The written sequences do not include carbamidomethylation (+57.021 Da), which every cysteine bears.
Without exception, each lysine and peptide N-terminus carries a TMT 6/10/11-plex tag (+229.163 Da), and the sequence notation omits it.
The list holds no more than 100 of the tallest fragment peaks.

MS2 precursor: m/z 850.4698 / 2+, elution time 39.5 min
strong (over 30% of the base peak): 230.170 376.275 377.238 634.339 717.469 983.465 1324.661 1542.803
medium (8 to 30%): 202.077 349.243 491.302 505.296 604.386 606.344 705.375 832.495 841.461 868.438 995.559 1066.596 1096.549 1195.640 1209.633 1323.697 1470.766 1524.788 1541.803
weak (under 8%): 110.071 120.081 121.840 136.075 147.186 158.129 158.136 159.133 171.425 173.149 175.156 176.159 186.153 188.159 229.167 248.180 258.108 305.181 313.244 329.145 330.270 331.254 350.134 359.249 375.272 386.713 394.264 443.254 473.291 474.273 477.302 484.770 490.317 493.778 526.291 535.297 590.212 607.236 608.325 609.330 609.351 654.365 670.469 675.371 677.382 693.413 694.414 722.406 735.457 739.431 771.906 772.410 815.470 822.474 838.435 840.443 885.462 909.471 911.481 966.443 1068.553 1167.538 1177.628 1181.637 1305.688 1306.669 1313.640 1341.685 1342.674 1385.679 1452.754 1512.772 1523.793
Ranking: {"FQEAYDLLDK": 0.99}
Mods: only the fixed ones
Molecular formula: C73[13C]8H124N14[15N]2O23
Calculated mass: 1698.9234 Da
Mass error: +0.9 ppm
Share of listed intensity explained: 75%
Order not shown by the fragments: none
Peak identities: 120.081 -> F immonium | 136.075 -> Y immonium | 230.170 -> tag ion | 258.108 -> internal-QE | 329.145 -> internal-QEA | 349.243 -> a1 | 350.134 -> internal-AYD | 359.249 -> y1-NH3 | 376.275 -> y1 | 377.238 -> b1 | 473.291 -> y2-H2O | 474.273 -> y2-NH3 | 477.302 -> a2 | 491.302 -> y2 | 505.296 -> b2 | 604.386 -> y3 | 606.344 -> a3 | 634.339 -> b3 | 677.382 -> a4 | 705.375 -> b4 | 717.469 -> y4 | 815.470 -> y5-NH3 | 832.495 -> y5 | 840.443 -> a5 | 841.461 -> parent-H2O^2 | 868.438 -> b5 | 966.443 -> b6-NH3 | 983.465 -> b6 | 995.559 -> y6 | 1066.596 -> y7 | 1068.553 -> a7 | 1096.549 -> b7 | 1177.628 -> y8-H2O | 1181.637 -> a8 | 1195.640 -> y8 | 1209.633 -> b8 | 1305.688 -> y9-H2O | 1323.697 -> y9 | 1324.661 -> b9

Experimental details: Species sampled: Chryseobacterium sp. P567. Sample details: strain: WX1; material: cells; time: 24 h; medium: doxycycline degradation medium. Enzymatic digestion was performed using trypsin. Recorded with HCD fragmentation (instrument: Orbitrap Exploris 480).